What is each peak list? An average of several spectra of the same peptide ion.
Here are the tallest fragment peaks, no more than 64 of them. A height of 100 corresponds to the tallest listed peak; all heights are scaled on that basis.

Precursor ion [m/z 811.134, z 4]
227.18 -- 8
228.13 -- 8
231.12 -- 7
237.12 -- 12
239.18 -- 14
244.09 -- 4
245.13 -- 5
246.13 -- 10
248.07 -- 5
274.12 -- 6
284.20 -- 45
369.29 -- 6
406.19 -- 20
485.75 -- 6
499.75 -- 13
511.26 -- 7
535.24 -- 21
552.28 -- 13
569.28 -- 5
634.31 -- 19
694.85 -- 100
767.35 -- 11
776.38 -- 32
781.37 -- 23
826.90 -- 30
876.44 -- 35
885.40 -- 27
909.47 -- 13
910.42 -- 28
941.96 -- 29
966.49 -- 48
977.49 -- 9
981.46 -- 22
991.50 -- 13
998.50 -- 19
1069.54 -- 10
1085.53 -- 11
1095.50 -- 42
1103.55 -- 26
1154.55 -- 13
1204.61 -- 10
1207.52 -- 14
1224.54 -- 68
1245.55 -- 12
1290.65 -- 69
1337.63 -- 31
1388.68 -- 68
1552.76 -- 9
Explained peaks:
231.12 internal MV
244.09 internal AGD
245.13 internal IM
246.13 internal C[+57.0215]I-CO
248.07 internal SC[+57.0215]
274.12 internal C[+57.0215]I
511.26 b5-NH3
552.28 y9++
694.85 y12++
776.38 y13++
826.90 y14++
876.44 y15++
909.47 y7
941.96 y16++
966.49 y8
998.50 y17++
1103.55 y9
1204.61 y10
1388.68 y12
Best candidate: AKAEQAGDN[+0.9840]LSC[+57.0215]IMVTYPSTHGVYEETIR
Certainty: 90%
Monoisotopic mass: 3240.5067 Da; Explained intensity: 44%; Protein match: Glycine dehydrogenase (decarboxylating) (gcvP, P33195); Organism: Escherichia coli

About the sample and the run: The specimen is from Escherichia coli. Fragmentation: HCD.